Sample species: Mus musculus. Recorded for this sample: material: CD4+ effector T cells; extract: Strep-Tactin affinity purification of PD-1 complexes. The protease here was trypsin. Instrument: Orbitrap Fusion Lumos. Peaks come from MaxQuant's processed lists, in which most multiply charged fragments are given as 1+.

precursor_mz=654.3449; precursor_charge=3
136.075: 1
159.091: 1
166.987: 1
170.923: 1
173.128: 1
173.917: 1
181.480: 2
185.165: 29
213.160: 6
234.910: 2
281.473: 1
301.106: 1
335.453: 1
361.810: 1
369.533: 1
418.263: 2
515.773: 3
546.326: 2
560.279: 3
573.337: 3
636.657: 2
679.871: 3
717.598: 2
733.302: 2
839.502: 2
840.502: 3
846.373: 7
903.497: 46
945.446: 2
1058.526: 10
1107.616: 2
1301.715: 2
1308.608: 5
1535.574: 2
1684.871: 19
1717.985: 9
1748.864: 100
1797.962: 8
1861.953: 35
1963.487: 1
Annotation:
y(4) 418.263
y(5) +Q 546.326
y(8) +PM[Oxidation]L 903.497
y(14) 1748.864
y(15) +L 1861.953
b(2) +VL 213.160
b(7) 945.446
b(8) +L 1058.526
y(8)-CH4SO 839.502
y(14)-CH4SO 1684.871
y(15)-CH4SO 1797.962
a(2) 185.165
Candidate peptides:
- VLDFEH[Carbamidomethyl]FLPM[Oxidation]LQTVAK [25%]
- VLDFE[Carbamidomethyl]HFLPM[Oxidation]LQTVAK [10%]
- VLD[Carbamidomethyl]FEHFLPM[Oxidation]LQTVAK [5%]
Too few site-determining ions to place the modification firmly.
Precursor neutral mass: 1960.013 Da